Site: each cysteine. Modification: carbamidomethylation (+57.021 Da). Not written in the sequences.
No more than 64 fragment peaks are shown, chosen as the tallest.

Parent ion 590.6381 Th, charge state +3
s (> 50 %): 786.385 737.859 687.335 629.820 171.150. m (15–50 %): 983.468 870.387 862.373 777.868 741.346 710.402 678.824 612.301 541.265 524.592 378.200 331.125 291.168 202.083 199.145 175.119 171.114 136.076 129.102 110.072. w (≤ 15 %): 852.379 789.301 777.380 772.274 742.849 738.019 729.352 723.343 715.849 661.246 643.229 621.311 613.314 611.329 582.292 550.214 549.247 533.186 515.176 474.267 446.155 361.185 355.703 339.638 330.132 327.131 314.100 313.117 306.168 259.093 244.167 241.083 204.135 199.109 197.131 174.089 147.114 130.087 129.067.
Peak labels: 110.072 (imm H); 136.076 (imm Y); 171.114 (internal LG); 171.150 (a2); 175.119 (y1); 197.131 (internal VP); 199.109 (internal PT); 199.145 (b2); 306.168 (y5²⁺); 331.125 (internal TDGG); 355.703 (y6²⁺); 361.185 (y3); 474.267 (y4); 524.592 (y14³⁺); 611.329 (y5); 621.311 (y11-NH3²⁺); 629.820 (y11²⁺); 678.824 (y12-NH3²⁺); 687.335 (y12²⁺); 710.402 (y6); 729.352 (y13-NH3²⁺); 737.859 (y13²⁺); 777.380 (y14-H2O²⁺); 777.868 (y14-NH3²⁺); 786.385 (y14²⁺)
Matches:
- VVPTDGGRYDVHLGER - high
Modifications: none
Elemental formula: C76H120N24O25
Precursor mass error: +3.9 ppm
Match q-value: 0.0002
Source protein: Triacylglycerol hydrolase DDHD2 (DDHD2, O94830)
Position in protein: 81-96
Precursor neutral mass: 1768.892 Da
Residues the ladder does not order: G6-D10, G14-E15

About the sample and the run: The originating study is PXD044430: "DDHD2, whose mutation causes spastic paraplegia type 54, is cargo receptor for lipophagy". The origin of the sample is Homo sapiens. The study sought to define the protein interaction partners of DDHD2, whose mutation causes spastic paraplegia type 54. FLAG-tagged DDHD2 was transiently expressed in 293T cells treated with oleic acid, immunoprecipitated with anti-FLAG beads, and the co-purified proteins were identified by mass spectrometry. Digestion was done with trypsin. The instrument was Orbitrap Fusion Lumos, and the fragmentation method was HCD.